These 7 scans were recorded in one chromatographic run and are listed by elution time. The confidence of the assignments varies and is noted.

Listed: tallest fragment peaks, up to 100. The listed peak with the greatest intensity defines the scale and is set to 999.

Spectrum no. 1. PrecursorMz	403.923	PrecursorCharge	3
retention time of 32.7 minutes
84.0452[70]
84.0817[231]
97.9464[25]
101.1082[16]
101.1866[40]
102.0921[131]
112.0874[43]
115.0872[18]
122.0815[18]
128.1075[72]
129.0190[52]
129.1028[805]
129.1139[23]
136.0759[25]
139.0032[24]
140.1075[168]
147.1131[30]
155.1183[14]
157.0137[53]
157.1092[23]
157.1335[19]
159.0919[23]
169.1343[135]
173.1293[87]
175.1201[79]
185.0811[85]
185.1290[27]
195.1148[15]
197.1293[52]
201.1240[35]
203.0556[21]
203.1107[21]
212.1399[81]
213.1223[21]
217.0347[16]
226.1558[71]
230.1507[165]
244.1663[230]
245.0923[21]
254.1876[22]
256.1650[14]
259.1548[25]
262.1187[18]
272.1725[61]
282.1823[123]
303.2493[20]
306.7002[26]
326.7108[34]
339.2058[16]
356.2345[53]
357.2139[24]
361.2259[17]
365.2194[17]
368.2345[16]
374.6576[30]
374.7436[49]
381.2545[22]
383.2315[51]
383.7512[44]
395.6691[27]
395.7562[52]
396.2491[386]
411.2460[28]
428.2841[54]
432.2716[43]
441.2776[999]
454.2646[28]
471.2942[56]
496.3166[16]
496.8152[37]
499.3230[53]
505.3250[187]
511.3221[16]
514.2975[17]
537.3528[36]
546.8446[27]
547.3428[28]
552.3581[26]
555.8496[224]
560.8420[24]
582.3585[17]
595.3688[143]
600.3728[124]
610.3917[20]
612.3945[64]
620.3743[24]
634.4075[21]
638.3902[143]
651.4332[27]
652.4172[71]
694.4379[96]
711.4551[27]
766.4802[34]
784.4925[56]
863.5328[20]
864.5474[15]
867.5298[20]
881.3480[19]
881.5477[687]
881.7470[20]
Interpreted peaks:
147.11: y1 +K
244.17: y2 +P
428.28: y3 +K(prop)
499.32: y4 +A
600.37: y5 +T
784.49: y6 +K(prop)
881.55: y7 +P
441.28: y7++
505.33: y8++ +K
555.85: y9++ +T
201.12: b2 +VT
610.39: b5 +KPK(prop)
129.10: y1-H2O
226.16: y2-H2O
582.36: y5-H2O
766.48: y6-H2O
863.53: y7-H2O
432.27: y7-H2O++
496.32: y8-H2O++
496.82: y8-NH3++
546.84: y9-H2O++
383.23: b7-NH3++
173.13: a2
339.21: internal K(prop)TA-H2O
357.21: internal K(prop)TA
454.26: internal PK(prop)TA
511.32: internal TKPK(prop)
638.39: internal PK(prop)TAK(prop)
84.08: K-NH3 immonium
101.11: K immonium
547.34: y9-H2O++ M+1
Match: VTKPK(prop)TAK(prop)PK [fairly high, 90%]

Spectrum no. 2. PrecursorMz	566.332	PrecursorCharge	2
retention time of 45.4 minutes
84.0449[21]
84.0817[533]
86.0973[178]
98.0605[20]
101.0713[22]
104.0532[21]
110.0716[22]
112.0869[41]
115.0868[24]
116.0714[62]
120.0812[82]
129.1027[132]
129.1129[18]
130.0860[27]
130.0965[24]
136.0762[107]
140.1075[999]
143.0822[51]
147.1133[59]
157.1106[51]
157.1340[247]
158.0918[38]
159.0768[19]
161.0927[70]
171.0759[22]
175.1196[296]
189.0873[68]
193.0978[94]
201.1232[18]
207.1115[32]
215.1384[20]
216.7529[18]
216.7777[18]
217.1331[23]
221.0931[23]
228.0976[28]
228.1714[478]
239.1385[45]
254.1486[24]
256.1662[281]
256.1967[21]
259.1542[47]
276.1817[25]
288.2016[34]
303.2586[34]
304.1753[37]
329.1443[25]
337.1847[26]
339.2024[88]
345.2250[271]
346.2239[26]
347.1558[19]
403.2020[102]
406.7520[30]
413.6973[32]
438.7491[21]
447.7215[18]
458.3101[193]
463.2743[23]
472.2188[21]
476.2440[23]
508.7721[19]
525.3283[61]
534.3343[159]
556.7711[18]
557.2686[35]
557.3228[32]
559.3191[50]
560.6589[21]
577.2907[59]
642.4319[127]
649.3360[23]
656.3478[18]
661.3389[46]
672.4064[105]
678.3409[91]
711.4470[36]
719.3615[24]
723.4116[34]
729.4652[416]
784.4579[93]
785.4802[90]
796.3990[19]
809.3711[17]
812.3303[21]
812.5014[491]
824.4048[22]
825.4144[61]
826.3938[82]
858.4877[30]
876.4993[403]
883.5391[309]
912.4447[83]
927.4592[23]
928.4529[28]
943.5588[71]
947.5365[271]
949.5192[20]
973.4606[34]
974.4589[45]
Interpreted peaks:
175.12: y1 +R
288.20: y2 +L
345.23: y3 +G
458.31: y4 +L
642.43: y5 +K(prop)
729.47: y6 +S
876.50: y7 +M(ox)
438.75: y7++
947.54: y8 +A
256.17: b2 +K(prop)A
403.20: b3 +M(ox)
157.11: y1-H2O
158.09: y1-NH3
711.45: y6-H2O
812.50: y7-CH4SO
858.49: y7-H2O
406.75: y7-CH4SO++
883.54: y8-CH4SO
239.14: b2-NH3
339.20: b3-CH4SO
472.22: b4-H2O
656.35: b5-H2O
157.13: a1
228.17: a2
534.33: parent-CH4SO++
557.32: parent-H2O++
86.10: L/I immonium
104.05: M immonium
112.09: R-NH3 immonium
129.11: R immonium
Match: K(prop)AM(ox)SK(prop)LGLR [fairly high, 90%]

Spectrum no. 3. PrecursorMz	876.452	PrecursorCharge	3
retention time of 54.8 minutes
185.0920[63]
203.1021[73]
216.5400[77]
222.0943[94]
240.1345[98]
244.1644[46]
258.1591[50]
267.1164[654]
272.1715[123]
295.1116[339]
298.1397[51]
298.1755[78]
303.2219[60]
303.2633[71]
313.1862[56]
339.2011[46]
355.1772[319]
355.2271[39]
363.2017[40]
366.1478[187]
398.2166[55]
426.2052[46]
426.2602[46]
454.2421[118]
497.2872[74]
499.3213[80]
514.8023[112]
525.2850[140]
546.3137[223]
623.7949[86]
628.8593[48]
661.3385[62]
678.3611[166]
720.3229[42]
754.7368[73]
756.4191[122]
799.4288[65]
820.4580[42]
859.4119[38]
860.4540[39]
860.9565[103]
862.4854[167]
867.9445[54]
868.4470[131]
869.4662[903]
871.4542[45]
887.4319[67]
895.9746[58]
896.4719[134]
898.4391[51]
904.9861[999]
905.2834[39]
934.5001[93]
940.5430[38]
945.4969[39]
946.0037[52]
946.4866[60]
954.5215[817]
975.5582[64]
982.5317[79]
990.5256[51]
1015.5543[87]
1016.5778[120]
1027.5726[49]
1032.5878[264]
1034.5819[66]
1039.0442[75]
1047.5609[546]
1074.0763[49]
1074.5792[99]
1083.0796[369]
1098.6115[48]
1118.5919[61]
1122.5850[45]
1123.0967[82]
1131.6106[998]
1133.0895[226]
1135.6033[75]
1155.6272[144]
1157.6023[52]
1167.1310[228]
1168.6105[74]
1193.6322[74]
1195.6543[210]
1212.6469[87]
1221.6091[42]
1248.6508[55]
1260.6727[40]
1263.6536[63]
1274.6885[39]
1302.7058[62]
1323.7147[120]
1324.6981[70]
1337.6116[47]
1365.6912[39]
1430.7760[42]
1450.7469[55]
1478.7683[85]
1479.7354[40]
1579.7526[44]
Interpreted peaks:
546.31: y4
661.34: y5 +D
887.43: y7 +PE
756.42: y12++
869.47: y14++ +PE
904.99: y15++ +A
954.52: y16++ +V
1047.56: y17++ +W
1083.08: y18++ +A
1131.61: y19++ +P
754.74: y19+++
1167.13: y20++ +A
1248.65: y21++ +Y
295.11: b2 +MY
366.15: b3 +A
720.32: b6 +PAW
860.45: y14-H2O++
860.96: y14-NH3++
895.97: y15-H2O++
896.47: y15-NH3++
946.00: y16-NH3++
1039.04: y17-NH3++
1074.08: y18-H2O++
1123.10: y19-NH3++
267.12: a2
240.13: internal APA
298.14: internal APE
313.19: internal QK(prop)
355.18: internal PAW
525.29: internal PAWVA
1074.58: y18-H2O++ M+1
Match: MYAPAWVAPEALQK(prop)KPEDTNRR [low, 55%]; or MYAPAWVAPEALQKK(prop)PEDTNRR [very low, 35%]
Positional isomers that this scan does not fully resolve.

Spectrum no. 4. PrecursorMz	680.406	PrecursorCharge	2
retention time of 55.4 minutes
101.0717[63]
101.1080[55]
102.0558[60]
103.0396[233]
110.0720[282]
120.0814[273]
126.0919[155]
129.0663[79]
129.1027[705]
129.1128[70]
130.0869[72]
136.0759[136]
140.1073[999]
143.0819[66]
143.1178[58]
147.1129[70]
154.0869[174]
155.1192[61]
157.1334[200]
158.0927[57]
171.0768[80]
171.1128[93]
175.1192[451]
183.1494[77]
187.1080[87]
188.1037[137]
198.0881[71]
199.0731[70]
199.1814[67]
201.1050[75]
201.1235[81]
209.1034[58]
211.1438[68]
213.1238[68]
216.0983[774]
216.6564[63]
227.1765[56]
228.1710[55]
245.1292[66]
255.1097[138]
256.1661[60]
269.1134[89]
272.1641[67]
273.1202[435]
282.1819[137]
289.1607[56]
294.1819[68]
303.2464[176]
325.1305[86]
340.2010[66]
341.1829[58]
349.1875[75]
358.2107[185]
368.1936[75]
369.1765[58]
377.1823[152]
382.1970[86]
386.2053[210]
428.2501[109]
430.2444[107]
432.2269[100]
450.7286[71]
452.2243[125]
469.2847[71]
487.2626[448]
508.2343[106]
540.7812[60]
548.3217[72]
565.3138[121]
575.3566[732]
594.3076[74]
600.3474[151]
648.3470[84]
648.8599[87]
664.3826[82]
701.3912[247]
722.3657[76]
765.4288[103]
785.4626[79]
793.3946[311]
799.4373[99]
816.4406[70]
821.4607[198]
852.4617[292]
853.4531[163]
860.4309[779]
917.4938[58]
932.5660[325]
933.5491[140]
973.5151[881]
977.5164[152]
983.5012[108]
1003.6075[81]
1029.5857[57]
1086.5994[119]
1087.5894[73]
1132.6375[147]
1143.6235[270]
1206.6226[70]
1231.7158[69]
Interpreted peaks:
147.11: y1 +K
294.18: y2 +F
575.36: y4 +PK(prop)
932.57: y7 +PFI
1003.61: y8 +A
1132.64: y9 +E
1231.72: y10 +V
228.17: b2 +KV
428.25: b4 +EA
785.46: b7 +PFI
129.10: y1-H2O
130.09: y1-NH3
211.14: b2-NH3
101.11: a1
102.06: E immonium
120.08: F immonium
Match: KVEAPFIPK(prop)FK [low, 40%]

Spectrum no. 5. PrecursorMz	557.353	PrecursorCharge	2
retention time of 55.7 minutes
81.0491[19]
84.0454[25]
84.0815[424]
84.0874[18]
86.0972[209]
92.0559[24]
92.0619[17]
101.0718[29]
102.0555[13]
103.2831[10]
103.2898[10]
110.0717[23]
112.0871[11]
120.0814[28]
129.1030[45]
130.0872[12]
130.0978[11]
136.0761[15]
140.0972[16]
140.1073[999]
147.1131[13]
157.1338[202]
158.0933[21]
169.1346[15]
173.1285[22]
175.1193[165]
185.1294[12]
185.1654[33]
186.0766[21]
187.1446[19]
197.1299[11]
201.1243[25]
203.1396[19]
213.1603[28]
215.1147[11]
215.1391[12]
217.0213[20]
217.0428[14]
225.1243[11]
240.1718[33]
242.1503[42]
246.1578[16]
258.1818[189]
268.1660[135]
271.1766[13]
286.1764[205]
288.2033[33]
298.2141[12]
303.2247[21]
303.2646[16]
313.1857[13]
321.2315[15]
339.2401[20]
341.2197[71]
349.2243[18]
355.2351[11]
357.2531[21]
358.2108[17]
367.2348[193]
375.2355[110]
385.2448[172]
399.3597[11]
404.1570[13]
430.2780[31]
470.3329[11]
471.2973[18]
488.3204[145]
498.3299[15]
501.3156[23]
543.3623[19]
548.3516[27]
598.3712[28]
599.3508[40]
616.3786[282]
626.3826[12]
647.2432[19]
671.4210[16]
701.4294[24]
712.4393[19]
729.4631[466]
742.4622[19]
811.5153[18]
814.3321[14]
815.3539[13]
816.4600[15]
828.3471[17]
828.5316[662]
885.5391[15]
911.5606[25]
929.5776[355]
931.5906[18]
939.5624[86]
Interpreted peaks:
175.12: y1 +R
288.20: y2 +L
375.24: y3 +S
488.32: y4 +L
616.38: y5 +Q
729.46: y6 +L
828.53: y7 +V
929.58: y8 +T
286.18: b2 +K(prop)T
385.24: b3 +V
498.33: b4 +L
626.38: b5 +Q
158.09: y1-NH3
271.18: y2-NH3
358.21: y3-NH3
471.30: y4-NH3
598.37: y5-H2O
599.35: y5-NH3
712.44: y6-NH3
911.56: y8-H2O
268.17: b2-H2O
367.23: b3-H2O
157.13: a1
258.18: a2
357.25: a3
470.33: a4
548.35: parent-H2O++
173.13: internal TV-CO
185.17: internal VL-CO
201.12: internal TV
213.16: internal VL
242.15: internal LQ
341.22: internal VLQ
355.24: internal LQL
84.05: Q-NH3 immonium
86.10: L/I immonium
101.07: Q immonium
112.09: R-NH3 immonium
Match: K(prop)TVLQLSLR [fairly high, 85%]

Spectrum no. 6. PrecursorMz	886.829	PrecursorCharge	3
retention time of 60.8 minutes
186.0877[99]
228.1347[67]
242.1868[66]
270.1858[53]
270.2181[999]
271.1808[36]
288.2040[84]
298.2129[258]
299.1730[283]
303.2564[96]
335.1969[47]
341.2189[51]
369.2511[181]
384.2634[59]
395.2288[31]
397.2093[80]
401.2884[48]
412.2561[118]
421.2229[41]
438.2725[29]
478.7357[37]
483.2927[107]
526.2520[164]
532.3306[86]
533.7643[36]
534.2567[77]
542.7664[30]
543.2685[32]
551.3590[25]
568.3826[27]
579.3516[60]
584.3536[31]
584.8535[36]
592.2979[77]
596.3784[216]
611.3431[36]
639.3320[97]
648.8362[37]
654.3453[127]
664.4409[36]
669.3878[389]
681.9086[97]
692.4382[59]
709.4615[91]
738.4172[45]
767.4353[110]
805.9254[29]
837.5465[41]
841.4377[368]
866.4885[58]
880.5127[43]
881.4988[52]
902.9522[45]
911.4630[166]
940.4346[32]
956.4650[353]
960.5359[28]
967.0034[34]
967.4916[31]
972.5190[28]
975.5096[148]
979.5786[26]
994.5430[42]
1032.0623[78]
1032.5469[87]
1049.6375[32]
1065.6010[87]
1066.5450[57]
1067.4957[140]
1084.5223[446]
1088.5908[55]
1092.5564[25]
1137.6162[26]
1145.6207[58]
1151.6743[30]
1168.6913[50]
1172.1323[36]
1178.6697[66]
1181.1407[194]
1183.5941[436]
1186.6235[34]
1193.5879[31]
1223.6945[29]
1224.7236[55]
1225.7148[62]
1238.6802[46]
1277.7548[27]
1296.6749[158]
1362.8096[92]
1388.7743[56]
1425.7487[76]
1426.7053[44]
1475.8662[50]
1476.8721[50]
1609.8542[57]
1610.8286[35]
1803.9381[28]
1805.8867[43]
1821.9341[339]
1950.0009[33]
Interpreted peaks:
288.20: y2 +IR
401.29: y3 +I
532.33: y4 +M
669.39: y5 +H
335.20: y5++
841.44: y7 +GD
421.22: y7++
956.47: y8 +D
478.74: y8++
1084.52: y9 +Q
542.77: y9++
1183.59: y10 +V
592.30: y10++
1296.67: y11 +I
648.84: y11++
1609.85: y13 +K(prop)E
1821.93: y15 +PD
911.46: y15++
1950.00: y16 +K
975.51: y16++
1032.06: y17++ +L
1088.59: y18++ +L
1145.62: y19++ +N
1181.14: y20++ +A
298.21: b2 +K(prop)I
369.25: b3 +A
483.29: b4 +N
596.38: b5 +L
709.46: b6 +L
837.55: b7 +K
1049.64: b9 +PD
1362.81: b11 +K(prop)E
681.91: b11++
271.18: y2-NH3
384.26: y3-NH3
1067.50: y9-NH3
533.76: y9-H2O++
534.26: y9-NH3++
902.95: y15-NH3++
967.00: y16-NH3++
1172.13: y20-H2O++
579.35: b5-NH3
692.44: b6-NH3
270.22: a2
568.38: a5
186.09: internal AN
228.13: internal NL
242.19: internal LK
299.17: internal IAN
341.22: internal NLL
397.21: internal PDK(prop)
412.26: internal IANL
526.25: internal PDK(prop)E
639.33: internal PDK(prop)EI
543.27: y9++ M+1
Match: K(prop)IANLLKPDK(prop)EIVQDGDHMIIR [fairly high, 90%]

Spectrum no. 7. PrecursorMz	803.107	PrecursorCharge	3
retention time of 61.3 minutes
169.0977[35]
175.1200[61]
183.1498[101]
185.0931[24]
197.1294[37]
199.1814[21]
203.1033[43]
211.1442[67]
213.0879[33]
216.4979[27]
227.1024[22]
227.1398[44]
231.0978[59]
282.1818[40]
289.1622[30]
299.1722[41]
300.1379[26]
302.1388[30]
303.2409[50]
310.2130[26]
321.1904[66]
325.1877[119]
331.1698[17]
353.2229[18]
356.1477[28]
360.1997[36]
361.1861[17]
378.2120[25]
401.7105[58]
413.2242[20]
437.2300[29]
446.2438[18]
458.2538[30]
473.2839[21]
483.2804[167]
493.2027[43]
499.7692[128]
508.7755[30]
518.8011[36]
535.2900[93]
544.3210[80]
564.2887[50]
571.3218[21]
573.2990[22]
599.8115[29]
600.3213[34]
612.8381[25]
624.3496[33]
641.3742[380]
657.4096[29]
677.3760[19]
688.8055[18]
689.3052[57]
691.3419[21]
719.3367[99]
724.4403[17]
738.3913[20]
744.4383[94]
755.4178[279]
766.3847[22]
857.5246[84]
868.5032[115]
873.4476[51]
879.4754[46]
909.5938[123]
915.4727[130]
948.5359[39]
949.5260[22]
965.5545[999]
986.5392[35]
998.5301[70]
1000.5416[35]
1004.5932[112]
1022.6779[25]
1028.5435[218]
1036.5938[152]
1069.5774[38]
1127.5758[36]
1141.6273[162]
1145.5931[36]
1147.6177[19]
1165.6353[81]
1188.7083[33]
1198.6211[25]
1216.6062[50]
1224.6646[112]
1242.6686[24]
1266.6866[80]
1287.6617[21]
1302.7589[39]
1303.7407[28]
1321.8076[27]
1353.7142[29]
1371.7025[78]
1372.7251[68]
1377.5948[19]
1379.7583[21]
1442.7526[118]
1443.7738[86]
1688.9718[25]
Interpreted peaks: no assignments
Match: no reliable match

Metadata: Taxon: Homo sapiens. The sample: strain: U2OS; material: cells (histone gel bands from total extract). The proteins had been digested by trypsin. How were the spectra acquired? On Q Exactive HF, using HCD.